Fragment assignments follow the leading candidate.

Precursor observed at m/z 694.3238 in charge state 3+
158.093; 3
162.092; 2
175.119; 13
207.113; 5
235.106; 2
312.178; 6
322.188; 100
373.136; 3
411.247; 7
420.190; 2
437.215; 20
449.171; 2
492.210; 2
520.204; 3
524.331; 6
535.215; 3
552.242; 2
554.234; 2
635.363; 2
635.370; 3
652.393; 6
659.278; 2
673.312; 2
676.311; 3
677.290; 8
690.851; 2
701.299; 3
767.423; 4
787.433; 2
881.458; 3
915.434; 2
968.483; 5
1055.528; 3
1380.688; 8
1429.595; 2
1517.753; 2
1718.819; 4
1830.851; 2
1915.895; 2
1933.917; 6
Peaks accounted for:
- 175.119: y1
- 312.178: y2
- 411.247: y3
- 524.331: y4
- 652.393: y5
- 767.423: y6
- 881.458: y7
- 968.483: y8
- 1055.528: y9
- 1380.688: y12
- 690.851: y12++
- 1517.753: y13
- 1718.819: y15
- 1933.917: y17
- 235.106: b2
- 701.299: b6
- 1429.595: b13
- 158.093: y1-NH3
- 635.363: y5-NH3
- 915.434: y16-NH3++
- 1915.895: y17-H2O
- 207.113: a2
Top candidate: FSQSNHPDLSSNDQLVHR (prob. 99%)
Theoretical neutral mass: 2079.9722 Da | Explained intensity: 37% | Bonds covered: 14 of 17 | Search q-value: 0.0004 | Source protein: Malate dehydrogenase (SMACR_08400, A0A8S8ZBS2) | Location: 204-221 | Measured neutral mass: 2079.950 Da | Peptide ends: one end was not made by the enzyme

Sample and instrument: The specimen is from Sordaria macrospora. Sample conditions: material: mycelium; medium: Sordaria Westergaard's medium with 50 nM biotin and 40 mg/L arginine; time: 4 days growth; treatment: biotin boost 10 µM, 30 min; extract: biotin affinity purification (Strep-Tactin). The proteins underwent trypsin digestion. What were the spectra measured on? Q Exactive HF. The peak lists were processed by MaxQuant, which moves fragments of known charge to their 1+ m/z.